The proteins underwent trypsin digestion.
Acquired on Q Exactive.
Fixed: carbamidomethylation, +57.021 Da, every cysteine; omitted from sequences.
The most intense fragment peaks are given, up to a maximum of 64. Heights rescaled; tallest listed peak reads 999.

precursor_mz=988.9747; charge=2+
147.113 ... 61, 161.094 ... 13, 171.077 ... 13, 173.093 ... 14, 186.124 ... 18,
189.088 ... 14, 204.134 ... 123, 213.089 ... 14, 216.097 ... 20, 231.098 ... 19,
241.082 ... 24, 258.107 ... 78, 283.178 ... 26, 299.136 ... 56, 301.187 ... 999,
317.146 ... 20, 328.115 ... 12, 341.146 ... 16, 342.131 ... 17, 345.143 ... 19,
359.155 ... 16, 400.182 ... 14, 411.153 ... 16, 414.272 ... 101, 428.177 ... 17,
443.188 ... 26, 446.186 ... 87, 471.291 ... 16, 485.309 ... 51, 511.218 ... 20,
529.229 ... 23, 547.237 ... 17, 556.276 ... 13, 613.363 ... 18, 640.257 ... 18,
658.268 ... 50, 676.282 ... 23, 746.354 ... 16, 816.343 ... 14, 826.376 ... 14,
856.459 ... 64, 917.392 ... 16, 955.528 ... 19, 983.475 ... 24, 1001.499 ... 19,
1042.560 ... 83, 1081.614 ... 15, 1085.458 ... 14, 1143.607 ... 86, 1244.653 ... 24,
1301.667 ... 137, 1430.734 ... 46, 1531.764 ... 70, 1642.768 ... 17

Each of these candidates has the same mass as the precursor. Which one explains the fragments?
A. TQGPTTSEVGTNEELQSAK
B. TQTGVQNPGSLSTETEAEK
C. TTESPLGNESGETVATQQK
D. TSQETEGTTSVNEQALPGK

Option D.

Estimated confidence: very strong, 99%
Interpreted peaks:
301.19: y3+
1301.67: y13+
204.13: y2+
414.27: y4+
446.19: b4+
1143.61: y11+
1042.56: y10+
258.11: internal QE
1531.76: y15+
856.46: y8+
147.11: y1+
299.14: b3-H2O+
485.31: y5+
658.27: b6-H2O+
1430.73: y14+
443.19: internal NEQA
283.18: y3-H2O+
1244.65: y12+
529.23: b5-H2O+
676.28: b6+
317.15: b3+
216.10: internal SQ
955.53: y9+
345.14: internal SQE
231.10: internal ET
613.36: y6+
186.12: y2-H2O+
1642.77: y16-H2O+
428.18: b4-H2O+
547.24: b5+
341.15: internal QET-H2O
359.16: internal QET
917.39: b9-H2O+
213.09: internal ET-H2O
189.09: b2+
816.34: b8-H2O+
161.09: a2+
171.08: b2-H2O+